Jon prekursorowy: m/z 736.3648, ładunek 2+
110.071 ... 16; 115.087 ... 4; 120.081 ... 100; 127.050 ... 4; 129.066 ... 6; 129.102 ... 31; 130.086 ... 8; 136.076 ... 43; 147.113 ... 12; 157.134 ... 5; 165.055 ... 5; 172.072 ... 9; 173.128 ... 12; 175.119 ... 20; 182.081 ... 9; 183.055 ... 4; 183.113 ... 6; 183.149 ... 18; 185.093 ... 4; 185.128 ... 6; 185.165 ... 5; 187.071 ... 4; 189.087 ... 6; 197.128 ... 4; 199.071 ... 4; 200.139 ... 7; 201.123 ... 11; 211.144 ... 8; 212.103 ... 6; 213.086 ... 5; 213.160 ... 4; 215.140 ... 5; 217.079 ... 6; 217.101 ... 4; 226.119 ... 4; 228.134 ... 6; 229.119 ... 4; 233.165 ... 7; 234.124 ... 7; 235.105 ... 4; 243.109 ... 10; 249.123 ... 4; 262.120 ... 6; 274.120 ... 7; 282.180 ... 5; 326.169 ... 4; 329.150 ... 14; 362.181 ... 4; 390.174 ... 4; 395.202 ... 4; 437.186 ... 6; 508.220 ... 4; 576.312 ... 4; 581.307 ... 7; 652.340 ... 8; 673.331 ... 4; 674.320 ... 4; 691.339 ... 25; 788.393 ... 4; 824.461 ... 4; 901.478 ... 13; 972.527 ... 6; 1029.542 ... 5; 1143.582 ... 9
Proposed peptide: KYNLGDPIAGNFY - 0.99
Molecular formula: C69H98N16O20 | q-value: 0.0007 | Peptide ends: one end was not made by the enzyme
Fragment annotation: immonium F at 120.081, immonium Y at 136.076, b6 at 691.339, internal-PI-CO at 183.149, y2 at 329.150, b8 at 901.478, internal-AGN at 243.109, internal-GN at 172.072, y1 at 182.081, b11 at 1143.582, internal-PI at 211.144, internal-NL-CO at 200.139, internal-NF-CO at 234.124, internal-NL at 228.134, b9 at 972.527, internal-IA at 185.128, internal-NF at 262.120, internal-AG at 129.066, internal-PIA at 282.180, internal-IA-CO at 157.134, b10 at 1029.542, internal-DP at 213.086, b7 at 788.393, b6-H2O at 673.331, b6-NH3 at 674.320, internal-AGNF at 390.174, internal-DP-CO at 185.093, b5 at 576.312, internal-DPI at 326.169

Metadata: Species listed for the study: Spodoptera frugiperda and Trichoplusia ni. Recorded for this sample: strain: Sf21; material: cells; extract: tryptic peptides, high pH reversed-phase prefractionated; method: MaxQuant Andromeda peak list, HCD FTMS. The protease here was trypsin. Processing: isotope clusters collapsed and converted to charge 1; other peaks left as measured.